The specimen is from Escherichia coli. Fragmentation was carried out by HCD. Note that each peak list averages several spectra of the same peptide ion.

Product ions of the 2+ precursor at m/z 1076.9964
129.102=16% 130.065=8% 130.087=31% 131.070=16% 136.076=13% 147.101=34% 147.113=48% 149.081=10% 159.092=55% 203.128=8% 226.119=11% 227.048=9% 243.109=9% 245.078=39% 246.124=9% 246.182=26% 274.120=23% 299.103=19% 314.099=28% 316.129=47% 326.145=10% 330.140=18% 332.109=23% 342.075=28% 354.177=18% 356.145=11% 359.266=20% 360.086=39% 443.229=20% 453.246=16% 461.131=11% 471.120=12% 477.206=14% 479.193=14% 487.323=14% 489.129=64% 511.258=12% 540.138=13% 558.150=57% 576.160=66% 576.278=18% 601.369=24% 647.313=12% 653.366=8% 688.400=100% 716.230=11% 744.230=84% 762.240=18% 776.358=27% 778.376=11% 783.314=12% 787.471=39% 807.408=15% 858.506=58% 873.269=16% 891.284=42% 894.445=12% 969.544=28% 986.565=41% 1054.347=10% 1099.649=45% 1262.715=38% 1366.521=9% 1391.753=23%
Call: C[Pyro-carbamidomethyl]TDESWEYLQAVSNQLVK [secure, 99%]
Cleavages seen: 15 of 17
Stretches of unproven order: C1-D3
Ion assignments: y1-H2O 129.102, y1-NH3 130.087, Y immonium 136.076, y1 147.113, W immonium 159.092, b2-H2O 227.048, int. NQ 243.109, int. DE 245.078, int. SW-CO 246.124, y2 246.182, int. SW 274.120, int. DES-H2O 314.099, int. WE 316.129, int. SNQ 330.140, int. DES 332.109, b3-H2O 342.075, y3 359.266, b3 360.086, int. SNQL 443.229, a4 461.131, b4-H2O 471.120, int. WEY 479.193, y4 487.323, b4 489.129, b5-H2O 558.150, b5 576.160, y5 601.369, y6 688.400, b6-H2O 744.230, b6 762.240, y7 787.471, y8 858.506, b7-H2O 873.269, b7 891.284, y9-NH3 969.544, y9 986.565, b8 1054.347, y10 1099.649, y11 1262.715, b11 1366.521, y12 1391.753